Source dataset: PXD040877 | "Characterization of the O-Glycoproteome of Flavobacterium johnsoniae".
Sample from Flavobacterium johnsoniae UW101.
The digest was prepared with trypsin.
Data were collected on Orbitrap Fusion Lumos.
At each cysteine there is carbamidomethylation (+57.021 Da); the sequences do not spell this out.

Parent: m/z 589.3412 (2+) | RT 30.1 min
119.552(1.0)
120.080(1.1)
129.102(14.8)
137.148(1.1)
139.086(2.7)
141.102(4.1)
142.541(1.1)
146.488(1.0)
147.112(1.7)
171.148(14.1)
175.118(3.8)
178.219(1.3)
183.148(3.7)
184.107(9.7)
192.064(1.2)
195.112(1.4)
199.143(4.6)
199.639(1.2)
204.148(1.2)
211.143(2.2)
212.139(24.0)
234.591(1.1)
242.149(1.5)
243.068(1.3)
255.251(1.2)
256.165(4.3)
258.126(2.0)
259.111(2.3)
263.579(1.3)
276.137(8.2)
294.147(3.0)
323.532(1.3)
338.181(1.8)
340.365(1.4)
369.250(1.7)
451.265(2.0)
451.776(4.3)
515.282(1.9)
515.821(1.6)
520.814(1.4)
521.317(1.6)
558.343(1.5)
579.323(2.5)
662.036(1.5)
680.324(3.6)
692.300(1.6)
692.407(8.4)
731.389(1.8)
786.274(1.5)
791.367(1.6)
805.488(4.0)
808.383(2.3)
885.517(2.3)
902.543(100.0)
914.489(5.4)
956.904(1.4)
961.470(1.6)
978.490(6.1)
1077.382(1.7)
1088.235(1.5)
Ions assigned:
y1	175.12
internal PI-CO	183.15
internal PI	211.14
b2-CH4SO	212.14
internal LQ	242.15
b2-H2O	258.13
b2-NH3	259.11
b2	276.14
y2	338.18
y3	451.27
y7²⁺	451.78
y8²⁺	515.82
y4	579.32
y5	692.41
y6	805.49
y7-NH3	885.52
y7	902.54
Interpretation: M[+15.9949]KPILQLYR
Confidence in the match: 99%
Molecular formula: C54H92N14O13S | Precursor mass error: -0.9 ppm | Share of listed intensity explained: 60% | Backbone bonds with an ion: 8 of 8 | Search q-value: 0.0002 | From protein: Phosphatidate phosphatase APP1 catalytic domain-containing protein (Fjoh_1861, A5FIS0) | Taxon: Flavobacterium johnsoniae | Measured neutral mass: 1176.668 Da | Order not fixed by the main ion series: none
Likely co-fragmented peptide: VVGLQTAVDM[+15.9949]K, charge 2, m/z 588.82; its peaks: y1 147.11, b2 199.14, b3 256.17, y2 294.15, b4 369.25, y6 680.32, y7 808.38, y9 978.49